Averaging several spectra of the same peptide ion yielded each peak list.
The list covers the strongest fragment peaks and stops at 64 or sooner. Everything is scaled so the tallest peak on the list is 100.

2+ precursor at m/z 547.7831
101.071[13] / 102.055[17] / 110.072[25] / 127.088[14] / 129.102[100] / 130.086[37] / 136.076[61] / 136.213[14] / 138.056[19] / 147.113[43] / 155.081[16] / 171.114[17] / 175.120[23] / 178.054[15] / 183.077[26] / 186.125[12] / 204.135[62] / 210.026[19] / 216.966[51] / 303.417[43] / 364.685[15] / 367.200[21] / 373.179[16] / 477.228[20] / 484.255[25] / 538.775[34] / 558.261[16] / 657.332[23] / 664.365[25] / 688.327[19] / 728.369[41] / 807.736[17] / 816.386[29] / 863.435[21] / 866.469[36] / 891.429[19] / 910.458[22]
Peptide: RTDGQVAYGK - confident, 99%
Calculated mass: 1093.5516 Da | Backbone bonds with an ion: 6 of 9 | Residues the ladder does not order: R1-D3, G4-Q5
Fragment annotation: y_1-H2O 129.102 | y_2 204.135 | immonium Y 136.076 | y_1 147.113 | b_7 728.369 | y_1-NH3 130.086 | precursor-H2O^2 538.775 | b_6 657.332 | y_3 367.200 | a_8 863.435 | b_8 891.429 | b_5 558.261 | b_3 373.179 | b_7^2 364.685 | immonium Q 101.071 | y_2-H2O 186.125

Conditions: Biological source: Escherichia coli. Which fragmentation method? HCD.